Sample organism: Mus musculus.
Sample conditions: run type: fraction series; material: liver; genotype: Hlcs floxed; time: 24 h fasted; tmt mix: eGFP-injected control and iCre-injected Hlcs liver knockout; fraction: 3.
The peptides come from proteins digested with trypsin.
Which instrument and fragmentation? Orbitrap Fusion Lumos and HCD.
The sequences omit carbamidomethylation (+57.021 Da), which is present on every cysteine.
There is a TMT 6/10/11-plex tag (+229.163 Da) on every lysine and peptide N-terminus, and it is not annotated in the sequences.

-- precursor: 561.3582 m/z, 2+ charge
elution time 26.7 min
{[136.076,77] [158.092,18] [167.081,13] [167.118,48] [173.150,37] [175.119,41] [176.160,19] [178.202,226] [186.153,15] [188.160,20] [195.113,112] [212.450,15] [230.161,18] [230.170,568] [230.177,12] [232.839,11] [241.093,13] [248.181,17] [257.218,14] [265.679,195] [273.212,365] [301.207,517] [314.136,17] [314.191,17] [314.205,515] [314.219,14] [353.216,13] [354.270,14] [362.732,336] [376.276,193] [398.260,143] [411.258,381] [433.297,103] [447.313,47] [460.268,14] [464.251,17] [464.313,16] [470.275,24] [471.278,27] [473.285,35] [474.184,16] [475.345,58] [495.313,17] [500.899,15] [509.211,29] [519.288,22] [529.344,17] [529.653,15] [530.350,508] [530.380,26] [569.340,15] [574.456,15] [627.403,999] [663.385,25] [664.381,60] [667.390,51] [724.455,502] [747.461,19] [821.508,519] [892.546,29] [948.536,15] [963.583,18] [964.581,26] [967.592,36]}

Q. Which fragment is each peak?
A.
  167.118 internal-PP-CO
  195.113 internal-PP
  230.170 whole tag
  273.212 a1
  301.207 b1
  314.205 y4(2+)
  362.732 y5(2+)
  376.276 y1
  398.260 b2
  411.258 y6(2+)
  433.297 y2
  495.313 b3
  530.350 y3
  627.403 y4
  724.455 y5
  821.508 y6

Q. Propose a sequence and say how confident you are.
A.
- APPPPGK (prob. 85%)